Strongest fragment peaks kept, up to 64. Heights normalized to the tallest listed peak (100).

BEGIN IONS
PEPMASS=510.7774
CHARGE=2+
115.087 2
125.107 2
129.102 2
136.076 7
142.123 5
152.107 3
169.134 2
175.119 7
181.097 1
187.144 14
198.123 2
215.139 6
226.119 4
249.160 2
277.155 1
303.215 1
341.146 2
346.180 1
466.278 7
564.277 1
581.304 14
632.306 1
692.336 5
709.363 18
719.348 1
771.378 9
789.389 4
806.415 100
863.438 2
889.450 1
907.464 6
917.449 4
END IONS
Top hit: LTPQDYKR
Conf.: firm
Lower-ranked matches: n/a
Modified residues: none; Precursor mass error: +0.2 ppm; Termini: one end was not made by the enzyme
Marked peaks: 136.076 -> immonium Y, 175.119 -> y1, 187.144 -> a2, 198.123 -> internal PQ-CO, 215.139 -> b2, 226.119 -> internal PQ, 303.215 -> y2, 341.146 -> internal PQD, 346.180 -> y5-H2O++, 466.278 -> y3, 564.277 -> y4-NH3, 581.304 -> y4, 632.306 -> internal PQDYK, 692.336 -> y5-NH3, 709.363 -> y5, 789.389 -> y6-NH3, 806.415 -> y6, 889.450 -> y7-H2O, 907.464 -> y7

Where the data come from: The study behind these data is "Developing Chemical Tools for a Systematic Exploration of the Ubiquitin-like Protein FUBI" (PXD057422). Organism: Homo sapiens. The digest was prepared with trypsin. MS/MS acquired on Orbitrap Exploris 480. Fragments with a clear isotope pattern were recalculated as singly charged ions.